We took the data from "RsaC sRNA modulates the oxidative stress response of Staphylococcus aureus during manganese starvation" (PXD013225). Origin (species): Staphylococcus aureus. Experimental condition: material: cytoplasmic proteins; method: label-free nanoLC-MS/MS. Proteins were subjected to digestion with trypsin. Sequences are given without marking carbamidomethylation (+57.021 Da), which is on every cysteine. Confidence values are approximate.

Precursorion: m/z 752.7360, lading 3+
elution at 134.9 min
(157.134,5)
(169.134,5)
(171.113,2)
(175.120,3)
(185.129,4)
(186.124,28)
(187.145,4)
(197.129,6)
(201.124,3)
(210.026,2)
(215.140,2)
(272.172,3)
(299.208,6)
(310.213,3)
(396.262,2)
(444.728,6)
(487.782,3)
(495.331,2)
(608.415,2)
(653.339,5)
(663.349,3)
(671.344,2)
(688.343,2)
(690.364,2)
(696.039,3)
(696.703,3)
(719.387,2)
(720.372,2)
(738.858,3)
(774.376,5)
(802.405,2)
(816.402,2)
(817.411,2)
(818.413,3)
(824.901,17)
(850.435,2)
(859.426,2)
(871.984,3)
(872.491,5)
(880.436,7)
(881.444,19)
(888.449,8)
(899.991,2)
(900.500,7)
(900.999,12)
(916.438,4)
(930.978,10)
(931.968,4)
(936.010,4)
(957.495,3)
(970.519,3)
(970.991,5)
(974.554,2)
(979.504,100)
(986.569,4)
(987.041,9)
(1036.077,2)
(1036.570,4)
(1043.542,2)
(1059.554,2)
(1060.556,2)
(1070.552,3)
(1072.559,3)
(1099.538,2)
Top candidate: LGKPVITATQMLDSMQRNPR [0.99]
Modifications: none
Error: -0.7 ppm
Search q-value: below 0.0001
From protein: Pyruvate kinase (pyk, Q99TG5)
Position in protein: 269-288
Observed mass: 2255.186 Da
Fragment ions: 175.12 y1, 272.17 y2, 888.45 y7, 444.73 y7^2, 738.86 y12^2, 774.38 y13^2, 824.90 y14^2, 881.44 y15^2, 930.98 y16^2, 979.50 y17^2, 653.34 y17^3, 1043.54 y18^2, 696.04 y18^3, 171.11 b2, 299.21 b3, 396.26 b4, 495.33 b5, 608.42 b6, 1099.54 y9-NH3, 970.99 y17-NH3^2, 719.39 b14-H2O^2, 169.13 PV-CO internal, 186.12 GK internal, 187.15 IT-CO internal, 197.13 PV internal, 215.14 IT internal, 310.21 PVI internal